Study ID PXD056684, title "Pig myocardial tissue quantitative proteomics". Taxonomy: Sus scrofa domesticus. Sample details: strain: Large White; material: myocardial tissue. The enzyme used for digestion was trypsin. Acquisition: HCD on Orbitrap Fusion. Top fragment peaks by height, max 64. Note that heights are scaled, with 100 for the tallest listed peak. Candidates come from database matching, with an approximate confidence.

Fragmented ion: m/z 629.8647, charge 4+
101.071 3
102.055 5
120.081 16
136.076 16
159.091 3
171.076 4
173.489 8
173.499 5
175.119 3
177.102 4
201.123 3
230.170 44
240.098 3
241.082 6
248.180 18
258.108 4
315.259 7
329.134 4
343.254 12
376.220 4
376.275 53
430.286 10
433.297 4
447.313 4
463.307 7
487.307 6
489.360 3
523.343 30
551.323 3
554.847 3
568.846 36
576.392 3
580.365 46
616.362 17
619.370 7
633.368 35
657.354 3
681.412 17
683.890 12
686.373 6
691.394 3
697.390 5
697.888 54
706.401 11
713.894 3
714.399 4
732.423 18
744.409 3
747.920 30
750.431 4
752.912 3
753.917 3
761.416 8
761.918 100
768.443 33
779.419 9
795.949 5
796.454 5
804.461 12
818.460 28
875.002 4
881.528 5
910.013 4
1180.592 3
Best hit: [TMT6plex]-ISWYK[TMT6plex]EEQLLSTGFK[TMT6plex], 99%
Modified residues: a TMT 6/10/11-plex tag on the N-terminus, a TMT 6/10/11-plex tag on K5 and a TMT 6/10/11-plex tag on K15; Chemical formula: C110[13C]12H189N22[15N]3O31; Theoretical neutral mass: 2515.4295 Da; Mass error: +0.1 ppm; Matched intensity: 73%; Cleavages seen: 13 of 14; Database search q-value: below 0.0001; Neutral mass: 2515.430 Da
Identified fragments: 376.275 [y1] | 523.343 [y2] | 580.365 [y3] | 681.412 [y4] | 768.443 [y5] | 881.528 [y6] | 343.254 [b1] | 430.286 [b2] | 616.362 [b3] | 568.846 [b5^2] | 633.368 [b6^2] | 697.888 [b7^2] | 761.918 [b8^2] | 818.460 [b9^2] | 875.002 [b10^2] | 750.431 [y5-H2O] | 761.416 [b4-H2O] | 752.912 [b8-H2O^2] | 910.013 [b11-NH3^2] | 315.259 [a1] | 201.123 [int LS] | 240.098 [int EQ-H2O] | 258.108 [int EQ] | 487.307 [int K[TMT6plex]E] | 744.409 [int K[TMT6plex]EEQ] | 101.071 [Q immonium] | 102.055 [E immonium] | 120.081 [F immonium] | 136.076 [Y immonium] | 159.091 [W immonium] | 230.170 [cleaved tag]